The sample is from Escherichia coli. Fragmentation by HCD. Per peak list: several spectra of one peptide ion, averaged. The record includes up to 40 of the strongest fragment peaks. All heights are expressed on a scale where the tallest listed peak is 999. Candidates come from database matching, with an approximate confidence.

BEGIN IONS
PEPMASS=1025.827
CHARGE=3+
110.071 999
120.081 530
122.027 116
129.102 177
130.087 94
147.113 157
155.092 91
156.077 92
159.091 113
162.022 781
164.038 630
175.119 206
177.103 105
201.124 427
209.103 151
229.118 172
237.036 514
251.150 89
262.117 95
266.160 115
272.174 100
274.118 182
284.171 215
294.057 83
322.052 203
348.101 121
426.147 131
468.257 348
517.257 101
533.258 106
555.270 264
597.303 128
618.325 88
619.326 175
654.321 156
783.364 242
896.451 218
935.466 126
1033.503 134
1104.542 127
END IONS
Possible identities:
1) M(+15.99)LYDKSLERDNCGFGLIAHIEGEPSHK, 0.90
PTMs: oxidation on M1
Formula: C133H207N37O43S2
Calculated mass: 3074.4590 Da
Matched intensity: 44%
Backbone bonds with an ion: 9 of 26
Species: Escherichia coli
Labelled peaks:
147.113	y1
284.171	y2
468.257	y4
597.303	y5
654.321	y6
783.364	y7
896.451	y8
1033.503	y9
517.257	y9^2+
1104.542	y10
129.102	y1-H2O
130.087	y1-NH3
266.160	y2-H2O
177.103	y3-H2O^2+
262.117	internal GFG
110.071	immonium H
120.081	immonium F